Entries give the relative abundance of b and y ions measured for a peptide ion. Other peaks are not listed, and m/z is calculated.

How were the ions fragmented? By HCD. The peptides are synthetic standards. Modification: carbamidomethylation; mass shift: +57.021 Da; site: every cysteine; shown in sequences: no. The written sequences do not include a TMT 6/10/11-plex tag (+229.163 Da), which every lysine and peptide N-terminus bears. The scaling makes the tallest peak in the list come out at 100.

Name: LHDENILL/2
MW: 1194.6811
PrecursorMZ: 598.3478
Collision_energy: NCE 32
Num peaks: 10
245.186 5 y2
343.254 1 b1
362.695 11 b4++
419.716 100 b5++
476.258 23 b6++
480.313 3 b2
595.340 3 b3
724.383 3 b4
838.426 11 b5
951.510 4 b6

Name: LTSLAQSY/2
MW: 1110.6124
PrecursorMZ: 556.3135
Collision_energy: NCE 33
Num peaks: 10
182.081 44 y1
269.113 48 y2
343.254 10 b1
397.172 2 y3
444.302 8 b2
531.334 38 b3
644.418 100 b4
715.455 85 b5
843.514 42 b6
930.546 6 b7

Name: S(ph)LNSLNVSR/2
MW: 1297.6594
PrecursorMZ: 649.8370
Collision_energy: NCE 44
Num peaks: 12
175.119 100 y1
262.151 23 y2
361.219 12 y3
397.169 14 b1
475.262 18 y4
588.346 14 y5
624.296 9 b3
675.378 18 y6
711.328 6 b4
789.421 16 y7
902.505 17 y8
938.455 6 b6

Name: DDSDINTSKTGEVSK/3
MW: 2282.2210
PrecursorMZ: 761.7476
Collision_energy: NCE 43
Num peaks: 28
345.197 48 b1
376.276 38 y1
460.224 74 b2
463.308 47 y2
547.256 12 b3
562.376 25 y3
603.877 6 y7++
647.393 7 y8++
662.283 100 b4
691.419 5 y4
697.916 5 y9++
717.877 4 b9++
748.440 22 y5
754.938 5 y10++
768.401 2 b10++
775.367 15 b5
796.912 3 b11++
811.480 9 y11++
849.488 20 y6
861.433 14 b12++
889.410 15 b6
910.968 2 b13++
912.509 4 y13++
954.484 2 b14++
970.023 2 y14++
990.458 5 b7
1077.490 4 b8
1293.778 1 y8

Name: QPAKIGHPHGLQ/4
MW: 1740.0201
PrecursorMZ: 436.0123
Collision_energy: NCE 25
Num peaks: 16
147.076 32 y1
260.160 2 y2
358.229 9 b1
397.585 7 b7+++
442.292 19 b4++
454.241 1 y4
475.622 18 b9+++
494.630 100 b10+++
498.834 3 b5++
526.319 3 b3
527.345 19 b6++
532.324 98 b11+++
551.294 7 y5
595.874 32 b7++
608.362 4 y9++
745.374 2 y7